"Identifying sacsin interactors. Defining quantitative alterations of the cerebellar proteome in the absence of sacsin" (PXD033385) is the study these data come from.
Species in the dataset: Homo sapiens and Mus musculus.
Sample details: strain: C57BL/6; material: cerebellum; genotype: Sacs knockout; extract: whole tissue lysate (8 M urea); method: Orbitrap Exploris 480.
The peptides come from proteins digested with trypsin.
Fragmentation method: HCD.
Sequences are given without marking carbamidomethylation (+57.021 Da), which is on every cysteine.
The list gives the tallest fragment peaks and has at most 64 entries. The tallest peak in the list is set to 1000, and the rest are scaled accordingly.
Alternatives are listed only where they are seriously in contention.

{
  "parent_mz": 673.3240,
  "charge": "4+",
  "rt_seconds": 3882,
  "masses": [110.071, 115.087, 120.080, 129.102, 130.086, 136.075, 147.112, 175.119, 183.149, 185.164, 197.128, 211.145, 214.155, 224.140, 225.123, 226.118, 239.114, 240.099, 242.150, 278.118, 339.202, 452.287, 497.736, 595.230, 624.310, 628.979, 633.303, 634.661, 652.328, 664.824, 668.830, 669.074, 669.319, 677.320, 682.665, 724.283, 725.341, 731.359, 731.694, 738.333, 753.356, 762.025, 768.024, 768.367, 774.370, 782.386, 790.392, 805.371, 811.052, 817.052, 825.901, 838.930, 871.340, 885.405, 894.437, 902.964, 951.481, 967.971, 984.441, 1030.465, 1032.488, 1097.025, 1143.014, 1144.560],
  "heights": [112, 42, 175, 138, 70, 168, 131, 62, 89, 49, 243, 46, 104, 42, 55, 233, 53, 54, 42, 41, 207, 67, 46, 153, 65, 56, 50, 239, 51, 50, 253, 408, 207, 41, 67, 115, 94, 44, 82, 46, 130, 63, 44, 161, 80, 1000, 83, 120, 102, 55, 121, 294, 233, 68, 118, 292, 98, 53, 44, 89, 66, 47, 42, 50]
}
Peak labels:
- 147.11: y1+
- 652.33: y10++
- 790.39: y12++
- 825.90: y13++
- 894.44: y14++
- 967.97: y15++
- 731.36: y17+++
- 817.05: y19+++
- 242.15: b2+
- 768.02: b18+++
- 129.10: y1-H2O+
- 130.09: y1-NH3+
- 224.14: b2-H2O+
- 225.12: b2-NH3+
- 738.33: b6-H2O+
- 885.41: b7-H2O+
- 1143.01: b18-NH3++
- 214.16: a2+
- 668.83: prec-H2O++++
- 669.07: prec-NH3++++
- 110.07: immonium H
- 120.08: immonium F
- 669.32: prec-NH3++++ M+1
- 731.69: y17+++ M+1
Best match: QLEQEQFHAFEEMIQRQELEK (confidence 90%)
Modifications: none; Elemental formula: C117H180N32O39S; Calculated monoisotopic mass: 2689.2806 Da; Precursor error: -5.1 ppm; Intensity explained: 33%; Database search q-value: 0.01; Taxon: Mus musculus; Neutral mass: 2689.267 Da; Residues the ladder does not order: Q1-L2, E3-Q4, E5-Q6, F10-E11, E12-E18, L19-E20